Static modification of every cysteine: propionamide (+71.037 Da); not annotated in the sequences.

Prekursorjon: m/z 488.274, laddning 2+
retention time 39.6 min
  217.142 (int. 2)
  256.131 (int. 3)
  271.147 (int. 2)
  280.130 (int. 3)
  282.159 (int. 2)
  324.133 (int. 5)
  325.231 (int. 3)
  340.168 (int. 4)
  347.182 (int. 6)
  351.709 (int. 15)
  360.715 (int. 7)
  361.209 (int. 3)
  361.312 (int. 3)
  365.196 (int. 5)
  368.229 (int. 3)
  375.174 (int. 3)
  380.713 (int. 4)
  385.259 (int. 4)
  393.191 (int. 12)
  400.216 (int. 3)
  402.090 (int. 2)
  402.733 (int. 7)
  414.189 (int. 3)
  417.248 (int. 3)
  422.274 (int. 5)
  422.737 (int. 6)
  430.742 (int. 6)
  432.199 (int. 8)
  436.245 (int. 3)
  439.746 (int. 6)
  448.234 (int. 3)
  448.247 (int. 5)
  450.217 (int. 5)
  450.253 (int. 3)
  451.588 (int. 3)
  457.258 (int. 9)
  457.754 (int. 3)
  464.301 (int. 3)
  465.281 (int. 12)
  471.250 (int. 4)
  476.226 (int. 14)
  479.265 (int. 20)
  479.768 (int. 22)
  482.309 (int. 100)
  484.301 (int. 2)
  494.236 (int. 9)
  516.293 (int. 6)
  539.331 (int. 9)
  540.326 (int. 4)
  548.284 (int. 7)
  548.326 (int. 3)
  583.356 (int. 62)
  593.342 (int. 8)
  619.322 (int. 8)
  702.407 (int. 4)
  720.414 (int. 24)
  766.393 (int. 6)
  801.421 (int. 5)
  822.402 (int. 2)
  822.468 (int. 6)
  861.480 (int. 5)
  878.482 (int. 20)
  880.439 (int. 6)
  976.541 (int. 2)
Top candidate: PGTHTPPIR
Probability correct: 99%
Elemental formula: C43H70N14O12; Calculated mass: 974.5298 Da; Intensity explained: 66%; Protein match: Phosphatase and actin regulator 1 (PHACTR1, Q9C0D0); Residues: 100-108; Protein's organism: Homo sapiens; Cleavage: one end was not made by the enzyme; Stretches of unproven order: G2-T3, P7-I8
Matched peaks: 385.259: y3, 482.309: y4, 583.356: y5, 720.414: y6, 360.715: y6++, 878.482: y8, 439.746: y8++, 256.131: b3, 393.191: b4, 494.236: b5, 801.421: b8, 368.229: y3-NH3, 464.301: y4-H2O, 465.281: y4-NH3, 702.407: y6-H2O, 351.709: y6-H2O++, 430.742: y8-H2O++, 375.174: b4-H2O, 476.226: b5-H2O, 365.196: a4, 479.265: p-H2O++, 479.768: p-NH3++

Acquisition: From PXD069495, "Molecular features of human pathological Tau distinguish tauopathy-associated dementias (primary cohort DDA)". The specimen is from Homo sapiens. The sample: material: cerebral cortex; clinical group: chronic traumatic encephalopathy; extract: sarkosyl-insoluble fraction. Cleavage enzyme: trypsin. Which instrument? timsTOF Pro.